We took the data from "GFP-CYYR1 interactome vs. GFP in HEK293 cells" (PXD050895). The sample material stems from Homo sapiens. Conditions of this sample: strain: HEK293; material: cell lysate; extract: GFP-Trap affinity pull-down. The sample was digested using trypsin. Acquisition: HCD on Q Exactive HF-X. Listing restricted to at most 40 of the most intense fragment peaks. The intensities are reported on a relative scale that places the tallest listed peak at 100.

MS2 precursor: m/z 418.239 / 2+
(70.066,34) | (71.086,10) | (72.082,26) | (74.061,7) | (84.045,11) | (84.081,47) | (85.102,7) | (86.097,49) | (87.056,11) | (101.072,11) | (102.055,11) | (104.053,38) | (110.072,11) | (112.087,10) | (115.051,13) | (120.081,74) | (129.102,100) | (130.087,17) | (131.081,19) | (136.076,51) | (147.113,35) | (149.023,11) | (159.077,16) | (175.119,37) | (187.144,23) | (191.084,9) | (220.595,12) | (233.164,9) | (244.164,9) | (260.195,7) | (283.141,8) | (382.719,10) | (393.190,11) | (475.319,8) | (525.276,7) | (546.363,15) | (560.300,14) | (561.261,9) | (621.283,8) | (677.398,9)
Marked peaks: 147.113: y1, 475.319: y4, 546.363: y5, 677.398: y6, 382.719: y7^2, 159.077: b2, 561.261: b6, 129.102: y1-18, 130.087: y1-17, 131.081: a2, 84.081: K-17 immonium, 86.097: L/I immonium, 104.053: M immonium
Best hit: ASMASLKK
Assignment confidence: very high, 99%
Modified residues: none | Share of listed intensity explained: 45% | Species: Homo sapiens